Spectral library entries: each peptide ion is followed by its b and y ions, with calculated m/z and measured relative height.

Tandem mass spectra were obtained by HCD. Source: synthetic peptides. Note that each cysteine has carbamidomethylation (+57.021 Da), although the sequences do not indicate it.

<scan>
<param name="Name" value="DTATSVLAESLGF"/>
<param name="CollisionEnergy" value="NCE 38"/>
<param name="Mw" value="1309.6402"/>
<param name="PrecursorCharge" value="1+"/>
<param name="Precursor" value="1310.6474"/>
<x>288.119 217.082 389.167 575.267 166.086 223.108</x>
<intensity>100.00 87.70 51.56 24.90 24.18 19.68</intensity>
<ann>"b3" "b2" "b4" "b6" "y1" "y2"</ann>
</scan>

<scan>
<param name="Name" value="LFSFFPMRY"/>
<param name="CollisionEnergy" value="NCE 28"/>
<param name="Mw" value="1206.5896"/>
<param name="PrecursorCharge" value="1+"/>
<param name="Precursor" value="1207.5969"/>
<x>1026.523 566.276 713.344 348.192 860.412 338.182 495.260 947.444 642.329</x>
<intensity>100.00 60.25 22.05 21.72 19.89 16.74 16.28 15.65 14.50</intensity>
<ann>"b8" "y4" "y5" "b3" "y6" "y2" "b4" "y7" "b5"</ann>
</scan>

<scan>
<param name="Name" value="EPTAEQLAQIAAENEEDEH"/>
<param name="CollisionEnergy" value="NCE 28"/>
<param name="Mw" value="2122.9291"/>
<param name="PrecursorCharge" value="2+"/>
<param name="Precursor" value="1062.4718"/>
<x>1043.391 1355.571 972.354 1156.475 772.274 1468.655 1284.534 901.317 769.373 156.077 840.410 656.289 968.468 399.187 400.146 1081.552 529.189 528.230 285.119 658.231 1596.714 1152.589 1725.756 328.150 1223.627 798.860 227.103</x>
<intensity>100.00 59.03 54.93 46.46 28.32 22.99 22.64 22.38 20.24 18.92 16.05 14.97 14.69 12.85 12.45 11.34 11.26 10.43 9.92 9.09 6.77 5.76 4.45 3.21 2.84 1.88 1.70</intensity>
<ann>"y9" "y12" "y8" "y10" "y6" "y13" "y11" "y7" "b7" "y1" "b8" "b6" "b9" "b4" "y3" "b10" "y4" "b5" "y2" "y5" "y14" "b11" "y15" "b3" "b12" "y14²⁺" "b2"</ann>
</scan>

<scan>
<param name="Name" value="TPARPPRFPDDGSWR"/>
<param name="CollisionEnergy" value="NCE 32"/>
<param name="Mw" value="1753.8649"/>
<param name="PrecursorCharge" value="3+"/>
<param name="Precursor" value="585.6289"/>
<x>625.817 665.320 505.252 568.304 620.279 175.119 388.730 697.844 832.358 426.246 790.884 416.683 735.306 654.328 979.427 199.108 616.794 462.264 270.145</x>
<intensity>100.00 92.87 89.31 76.61 58.69 50.63 35.55 33.69 31.08 21.95 17.44 16.32 13.98 13.28 12.62 11.70 8.20 7.26 3.56</intensity>
<ann>"b11²⁺" "y11²⁺" "y4" "b10²⁺" "y5" "y1" "b7²⁺" "b13²⁺" "y7" "b4" "b14²⁺" "y7²⁺" "y6" "b12²⁺" "y8" "b2" "y10²⁺" "b8²⁺" "b3"</ann>
</scan>

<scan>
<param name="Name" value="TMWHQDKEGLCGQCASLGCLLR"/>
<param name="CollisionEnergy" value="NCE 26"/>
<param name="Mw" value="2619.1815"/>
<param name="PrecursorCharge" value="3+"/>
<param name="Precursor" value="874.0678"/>
<x>1049.523 1101.514 618.339 818.455 889.492 731.423 1032.985 968.956 1394.634 866.355 175.119 786.340 1234.603 927.414 901.874 911.442 945.390 693.800 556.234 1194.554 1507.718 722.311 697.820</x>
<intensity>100.00 96.77 76.89 63.47 52.47 48.41 40.99 38.60 37.56 35.39 31.58 31.18 30.35 23.85 22.88 21.78 20.60 20.37 20.31 17.31 16.45 16.22 15.09</intensity>
<ann>"y9" "y19²⁺" "y5" "y7" "y8" "y6" "y18²⁺" "y17²⁺" "y12" "b14²⁺" "y1" "b13²⁺" "y11" "b7" "b15²⁺" "y16²⁺" "b16²⁺" "b11²⁺" "b4" "y20²⁺" "y13" "b12²⁺" "y12²⁺"</ann>
</scan>

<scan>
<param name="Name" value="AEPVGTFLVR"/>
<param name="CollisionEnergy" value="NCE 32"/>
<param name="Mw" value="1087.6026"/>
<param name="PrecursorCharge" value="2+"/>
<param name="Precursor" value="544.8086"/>
<x>692.409 444.769 888.530 791.477 201.087 534.340 635.388 175.119 298.140 387.271 274.187</x>
<intensity>100.00 73.34 50.59 30.52 12.94 6.90 5.76 4.64 2.77 1.87 1.78</intensity>
<ann>"y6" "y8²⁺" "y8" "y7" "b2" "y4" "y5" "y1" "b3" "y3" "y2"</ann>
</scan>

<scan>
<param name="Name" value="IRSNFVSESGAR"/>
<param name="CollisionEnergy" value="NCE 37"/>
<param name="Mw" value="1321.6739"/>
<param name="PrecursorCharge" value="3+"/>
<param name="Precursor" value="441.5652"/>
<x>606.284 618.336 471.267 390.210 175.119 519.252 303.178 705.353 717.404 270.192 246.156 357.224 309.672 804.436 195.608 359.206 236.137 933.479</x>
<intensity>100.00 71.19 61.57 49.29 20.46 16.48 12.26 5.51 4.27 4.11 2.85 2.50 1.94 1.66 1.24 0.62 0.55 0.53</intensity>
<ann>"y6" "b5" "b4" "y4" "y1" "y5" "y3" "y7" "b6" "b2" "y2" "b3" "b5²⁺" "b7" "y4²⁺" "b6²⁺" "b4²⁺" "b8"</ann>
</scan>

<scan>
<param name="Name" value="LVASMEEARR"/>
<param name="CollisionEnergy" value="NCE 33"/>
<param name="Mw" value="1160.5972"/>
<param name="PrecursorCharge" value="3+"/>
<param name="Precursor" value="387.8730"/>
<x>475.230 175.119 524.764 439.711 213.160 396.195 266.154 201.632 660.342 402.257 791.383 531.300 878.415 330.675</x>
<intensity>100.00 47.07 26.68 26.61 9.19 8.86 6.70 6.35 5.51 5.35 3.48 3.27 3.12 2.55</intensity>
<ann>"y8²⁺" "y1" "y9²⁺" "y7²⁺" "b2" "y6²⁺" "y4²⁺" "y3²⁺" "y5" "y3" "y6" "y4" "y7" "y5²⁺"</ann>
</scan>

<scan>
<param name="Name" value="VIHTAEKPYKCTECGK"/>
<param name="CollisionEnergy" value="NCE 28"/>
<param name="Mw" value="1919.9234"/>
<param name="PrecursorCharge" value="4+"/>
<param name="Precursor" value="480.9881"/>
<x>570.264 571.752 364.165 607.959 381.504 493.208 204.134 524.578 786.363 213.160 592.280 651.346 350.219 735.839 147.113 523.226 635.800 754.286 882.381 390.224 377.647</x>
<intensity>100.00 27.76 18.54 14.01 11.96 11.47 10.73 10.60 7.20 6.32 5.98 4.80 4.73 4.52 4.51 3.65 3.47 2.85 2.52 2.46 2.35</intensity>
<ann>"y14³⁺" "y9²⁺" "y3" "y15³⁺" "y9³⁺" "y4" "y2" "y13³⁺" "y13²⁺" "b2" "b15³⁺" "b6" "b3" "y12²⁺" "y1" "y8²⁺" "y10²⁺" "y6" "y7" "b7²⁺" "y6²⁺"</ann>
</scan>

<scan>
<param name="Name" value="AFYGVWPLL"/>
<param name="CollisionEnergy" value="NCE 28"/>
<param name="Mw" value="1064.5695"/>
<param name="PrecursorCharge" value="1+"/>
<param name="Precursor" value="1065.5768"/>
<x>528.318 342.239 724.345 538.266 439.198 821.398 245.186 934.482 382.176</x>
<intensity>100.00 72.61 71.14 59.08 38.77 11.29 10.03 8.64 7.68</intensity>
<ann>"y4" "y3" "b6" "b5" "b4" "b7" "y2" "b8" "b3"</ann>
</scan>

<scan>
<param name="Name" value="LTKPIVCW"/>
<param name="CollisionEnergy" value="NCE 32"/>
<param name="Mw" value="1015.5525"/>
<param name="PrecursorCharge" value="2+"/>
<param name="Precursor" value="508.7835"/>
<x>365.128 205.097 802.428 652.439 903.476 674.333 215.139 812.470 553.371 440.287 464.196 343.234 406.739</x>
<intensity>100.00 65.33 51.66 34.55 33.47 32.98 19.30 17.98 15.37 7.80 7.37 4.69 2.27</intensity>
<ann>"y2" "y1" "y6" "b6" "y7" "y5" "b2" "b7" "b5" "b4" "y3" "b3" "b7²⁺"</ann>
</scan>

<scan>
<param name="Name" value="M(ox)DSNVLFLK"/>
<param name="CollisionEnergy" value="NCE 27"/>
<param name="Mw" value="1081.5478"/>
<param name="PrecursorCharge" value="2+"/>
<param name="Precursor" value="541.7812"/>
<x>407.265 520.349 263.070 260.197 820.493 147.113 935.520 733.461 563.213 619.418 350.102 676.297 464.145 823.365 410.750 310.213 367.234</x>
<intensity>100.00 80.22 80.08 71.44 65.72 64.40 35.03 34.03 27.71 24.06 14.36 11.20 10.28 8.01 1.52 0.40 0.30</intensity>
<ann>"y3" "y4" "b2" "y2" "y7" "y1" "y8" "y6" "b5" "y5" "b3" "b6" "b4" "b7" "y7²⁺" "y5²⁺" "y6²⁺"</ann>
</scan>

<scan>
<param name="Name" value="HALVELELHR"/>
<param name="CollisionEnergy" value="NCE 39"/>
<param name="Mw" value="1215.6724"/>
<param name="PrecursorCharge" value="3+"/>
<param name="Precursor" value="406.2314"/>
<x>175.119 209.103 322.187 425.262 312.178 554.305 421.256 550.298 667.389 796.431 156.593</x>
<intensity>100.00 56.64 33.64 28.59 27.98 24.71 21.07 16.31 9.74 4.71 4.21</intensity>
<ann>"y1" "b2" "b3" "y3" "y2" "y4" "b4" "b5" "y5" "y6" "y2²⁺"</ann>
</scan>